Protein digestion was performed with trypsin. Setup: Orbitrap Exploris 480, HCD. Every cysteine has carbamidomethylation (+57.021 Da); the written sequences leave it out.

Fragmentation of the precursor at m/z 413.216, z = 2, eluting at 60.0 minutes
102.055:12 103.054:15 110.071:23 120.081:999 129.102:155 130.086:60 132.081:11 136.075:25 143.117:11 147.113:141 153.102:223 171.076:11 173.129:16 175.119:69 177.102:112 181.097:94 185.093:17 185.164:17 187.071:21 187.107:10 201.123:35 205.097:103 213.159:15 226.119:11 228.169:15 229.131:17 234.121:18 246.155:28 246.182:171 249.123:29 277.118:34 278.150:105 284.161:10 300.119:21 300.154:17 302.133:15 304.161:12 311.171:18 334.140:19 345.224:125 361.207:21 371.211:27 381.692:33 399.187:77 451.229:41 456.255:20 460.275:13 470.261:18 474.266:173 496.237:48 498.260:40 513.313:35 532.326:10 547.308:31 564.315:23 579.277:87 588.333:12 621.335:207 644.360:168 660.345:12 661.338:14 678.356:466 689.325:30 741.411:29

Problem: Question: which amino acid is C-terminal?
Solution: Arginine, i.e. R.

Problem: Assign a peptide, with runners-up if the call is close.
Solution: FGFEVAR
ID confidence: 0.99

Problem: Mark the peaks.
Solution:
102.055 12 imm. E
103.054 15 unknown
110.071 23 unknown
120.081 999 imm. F
129.102 155 unknown
130.086 60 unknown
132.081 11 unknown
136.075 25 unknown
143.117 11 unknown
147.113 141 unknown
153.102 223 unknown
171.076 11 unknown
173.129 16 unknown
175.119 69 y1
177.102 112 a2
181.097 94 unknown
185.093 17 unknown
185.164 17 unknown
187.071 21 unknown
187.107 10 unknown
201.123 35 unknown
205.097 103 b2
213.159 15 unknown
226.119 11 unknown
228.169 15 unknown
229.131 17 y2-NH3
234.121 18 unknown
246.155 28 y2
246.182 171 unknown
249.123 29 internal FE-CO
277.118 34 internal FE
278.150 105 unknown
284.161 10 unknown
300.119 21 unknown
300.154 17 internal EVA
302.133 15 unknown
304.161 12 unknown
311.171 18 y5 2+
334.140 19 internal GFE
345.224 125 y3
361.207 21 unknown
371.211 27 unknown
381.692 33 unknown
399.187 77 unknown
451.229 41 unknown
456.255 20 y4-H2O
460.275 13 unknown
470.261 18 unknown
474.266 173 y4
496.237 48 unknown
498.260 40 unknown
513.313 35 unknown
532.326 10 unknown
547.308 31 unknown
564.315 23 unknown
579.277 87 unknown
588.333 12 unknown
621.335 207 y5
644.360 168 unknown
660.345 12 y6-H2O
661.338 14 unknown
678.356 466 y6
689.325 30 unknown
741.411 29 unknown

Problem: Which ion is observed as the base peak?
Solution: m/z 120.081 is identified as imm. F, representing the immonium ion of phenylalanine.

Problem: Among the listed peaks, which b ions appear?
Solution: b2.

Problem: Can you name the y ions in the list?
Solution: y1, y2, y3, y4, y5 and y6.

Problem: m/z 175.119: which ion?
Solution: The signal at m/z 175.119 corresponds to y1, namely the last residue (R), charge 1+.